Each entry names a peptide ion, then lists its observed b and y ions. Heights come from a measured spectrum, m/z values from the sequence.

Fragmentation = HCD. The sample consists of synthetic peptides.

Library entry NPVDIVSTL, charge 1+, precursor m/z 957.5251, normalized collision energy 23
{212.1030, 3} [b2]
{233.1496, 1} [y2]
{311.1714, 10} [b3]
{320.1816, 1} [y3]
{419.2500, 1} [y4]
{426.1983, 33} [b4]
{532.3341, 2} [y5]
{539.2824, 78} [b5]
{638.3508, 100} [b6]
{647.3610, 4} [y6]
{725.3828, 29} [b7]
{746.4294, 1} [y7]
{826.4305, 14} [b8]
{843.4822, 6} [y8]

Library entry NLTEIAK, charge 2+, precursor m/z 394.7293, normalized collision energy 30
{147.1128, 33} [y1]
{218.1499, 58} [y2]
{228.1343, 11} [b2]
{281.1658, 3} [y5++]
{329.1819, 1} [b3]
{331.2340, 27} [y3]
{460.2766, 25} [y4]
{561.3243, 100} [y5]
{571.3086, 3} [b5]
{674.4083, 14} [y6]

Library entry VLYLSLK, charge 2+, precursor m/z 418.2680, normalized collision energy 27
{147.1128, 4} [y1]
{213.1598, 20} [b2]
{260.1969, 5} [y2]
{312.1918, 1} [y5++]
{347.2289, 16} [y3]
{368.7338, 1} [y6++]
{376.2231, 1} [b3]
{460.3130, 12} [y4]
{623.3763, 100} [y5]
{736.4603, 33} [y6]

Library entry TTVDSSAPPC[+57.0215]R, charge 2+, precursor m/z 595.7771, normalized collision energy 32
{203.1026, 26} [b2]
{417.1980, 7} [b4]
{432.2024, 9} [y3]
{529.2551, 100} [y4]
{600.2922, 26} [y5]
{687.3243, 27} [y6]
{774.3563, 41} [y7]
{889.3832, 58} [y8]
{988.4517, 29} [y9]

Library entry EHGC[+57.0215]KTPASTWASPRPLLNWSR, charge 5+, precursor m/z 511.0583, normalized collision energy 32
{175.1190, 18} [y1]
{224.6188, 3} [y3++]
{262.1510, 23} [y2]
{267.1088, 28} [b2]
{324.1302, 4} [b3]
{357.1554, 4} [b6++]
{357.1626, 4} [b10+++]
{405.6818, 4} [b7++]
{441.2003, 8} [b8++]
{448.2303, 33} [y3]
{484.7164, 4} [b9++]
{535.2402, 10} [b10++]
{556.2633, 5} [b15+++]
{562.2732, 36} [y4]
{569.8276, 90} [y9++]
{613.3436, 79} [y10++]
{628.2798, 6} [b11++]
{648.8622, 100} [y11++]
{675.3573, 7} [y5]
{713.3035, 5} [b6]
{741.9019, 15} [y12++]
{792.4257, 4} [y13++]
{835.9417, 6} [y14++]
{885.4941, 18} [y7]